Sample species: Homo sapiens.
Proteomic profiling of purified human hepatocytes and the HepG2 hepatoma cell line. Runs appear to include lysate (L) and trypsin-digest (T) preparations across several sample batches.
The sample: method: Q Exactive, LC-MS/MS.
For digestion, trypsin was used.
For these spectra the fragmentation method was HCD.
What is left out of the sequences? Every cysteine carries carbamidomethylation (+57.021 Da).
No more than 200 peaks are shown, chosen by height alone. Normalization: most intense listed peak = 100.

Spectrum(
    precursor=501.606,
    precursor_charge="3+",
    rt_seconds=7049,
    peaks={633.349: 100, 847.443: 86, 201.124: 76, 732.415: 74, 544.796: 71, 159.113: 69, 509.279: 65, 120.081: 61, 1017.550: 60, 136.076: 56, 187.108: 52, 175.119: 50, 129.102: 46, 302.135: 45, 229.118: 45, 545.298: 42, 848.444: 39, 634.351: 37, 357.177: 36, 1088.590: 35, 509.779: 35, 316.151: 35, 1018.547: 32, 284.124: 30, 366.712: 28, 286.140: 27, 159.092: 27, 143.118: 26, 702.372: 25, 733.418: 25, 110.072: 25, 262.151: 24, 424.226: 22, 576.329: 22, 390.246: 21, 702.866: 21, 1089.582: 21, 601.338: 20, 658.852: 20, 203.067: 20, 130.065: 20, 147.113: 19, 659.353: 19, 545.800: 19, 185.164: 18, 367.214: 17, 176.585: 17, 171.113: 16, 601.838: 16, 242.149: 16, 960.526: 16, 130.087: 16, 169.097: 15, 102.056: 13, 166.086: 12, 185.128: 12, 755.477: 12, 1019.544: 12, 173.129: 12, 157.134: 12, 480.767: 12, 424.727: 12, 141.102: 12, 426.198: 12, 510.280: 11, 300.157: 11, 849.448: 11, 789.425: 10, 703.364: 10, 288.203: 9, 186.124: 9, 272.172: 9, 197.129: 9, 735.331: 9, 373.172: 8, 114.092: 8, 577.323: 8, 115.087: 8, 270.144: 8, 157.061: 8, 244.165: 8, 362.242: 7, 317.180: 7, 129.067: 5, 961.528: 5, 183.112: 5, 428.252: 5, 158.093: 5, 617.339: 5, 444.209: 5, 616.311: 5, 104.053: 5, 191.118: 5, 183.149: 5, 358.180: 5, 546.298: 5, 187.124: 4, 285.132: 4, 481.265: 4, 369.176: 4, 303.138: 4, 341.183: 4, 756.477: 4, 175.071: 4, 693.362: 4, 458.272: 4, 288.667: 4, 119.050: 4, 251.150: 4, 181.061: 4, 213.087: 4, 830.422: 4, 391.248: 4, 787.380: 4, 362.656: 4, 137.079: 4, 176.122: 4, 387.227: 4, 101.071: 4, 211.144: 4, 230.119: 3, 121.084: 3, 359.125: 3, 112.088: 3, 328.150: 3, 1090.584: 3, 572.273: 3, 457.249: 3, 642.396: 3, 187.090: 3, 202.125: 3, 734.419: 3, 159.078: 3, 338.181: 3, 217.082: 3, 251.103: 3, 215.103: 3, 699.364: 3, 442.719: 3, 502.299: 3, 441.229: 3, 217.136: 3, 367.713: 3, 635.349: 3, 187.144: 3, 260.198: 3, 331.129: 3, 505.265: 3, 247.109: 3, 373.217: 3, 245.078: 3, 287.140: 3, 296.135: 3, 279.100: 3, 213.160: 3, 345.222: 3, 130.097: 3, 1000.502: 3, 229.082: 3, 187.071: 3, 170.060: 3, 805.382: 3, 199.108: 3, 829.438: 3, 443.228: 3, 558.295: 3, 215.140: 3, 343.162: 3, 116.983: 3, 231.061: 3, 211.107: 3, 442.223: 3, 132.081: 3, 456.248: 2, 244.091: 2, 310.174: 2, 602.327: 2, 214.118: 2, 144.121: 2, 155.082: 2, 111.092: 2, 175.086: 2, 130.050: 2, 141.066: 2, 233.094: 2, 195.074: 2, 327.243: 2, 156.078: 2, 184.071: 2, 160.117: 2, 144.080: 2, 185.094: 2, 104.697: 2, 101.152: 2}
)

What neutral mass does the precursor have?
With 1.00728 as the proton mass, (m/z − 1.00728) × 3 = 1501.796 Da.

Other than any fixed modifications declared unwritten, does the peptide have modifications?
No.

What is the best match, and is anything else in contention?
VSDLAGLDVGWKSR, 99%

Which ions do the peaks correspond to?
101.071 is int AG-CO, 112.088 is imm. R-NH3, 129.067 is int AG, 143.118 is int GL-CO, 144.121 is int GL-CO isotope, 157.134 is int LA-CO, 158.093 is y1-NH3, 159.092 is imm. W, 159.113 is a2, 160.117 is a2 isotope, 169.097 is b2-H2O, 171.113 is int GL, 175.071 is int SD-CO, 175.119 is y1, 176.122 is y1 isotope, 185.128 is int LA, 187.108 is b2, 201.124 is int DL-CO, 202.125 is int DL-CO isotope, 203.067 is int SD, 215.103 is int DV, 229.118 is int DL, 242.149 is int LAG, 262.151 is y2, 284.124 is b3-H2O, 286.140 is int GLD, 288.667 is y4++, 300.157 is int DLA, 302.135 is b3, 303.138 is b3 isotope, 316.151 is int SDL, 317.180 is y5++, 357.177 is int DLAG, 358.180 is int DLAG isotope, 366.712 is y6++, 367.214 is y6++ isotope, 367.713 is y6++ 2nd isotope, 373.217 is y3-NH3, 390.246 is y3, 391.248 is y3 isotope, 424.226 is y7++, 424.727 is y7++ isotope, 480.767 is y8++, 481.265 is y8++ isotope, 509.279 is y9++, 509.779 is y9++ isotope, 510.280 is y9++ 2nd isotope, 544.796 is y10++, 545.298 is y10++ isotope, 545.800 is y10++ 2nd isotope, 546.298 is y10++ 3rd isotope, 576.329 is y4, 601.338 is y11++, 601.838 is y11++ isotope, 633.349 is y5, 634.351 is y5 isotope, 635.349 is y5 2nd isotope, 658.852 is y12++, 659.353 is y12++ isotope, 693.362 is y13-H2O++, 702.372 is y13++, 732.415 is y6, 733.418 is y6 isotope, 734.419 is y6 2nd isotope, 829.438 is y7-H2O, 830.422 is y7-NH3, 847.443 is y7, 848.444 is y7 isotope, 849.448 is y7 2nd isotope, 960.526 is y8, 961.528 is y8 isotope, 1017.550 is y9, 1018.547 is y9 isotope, 1019.544 is y9 2nd isotope, 1088.590 is y10

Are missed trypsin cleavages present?
Missed cleavages: 1; C-terminal to K12.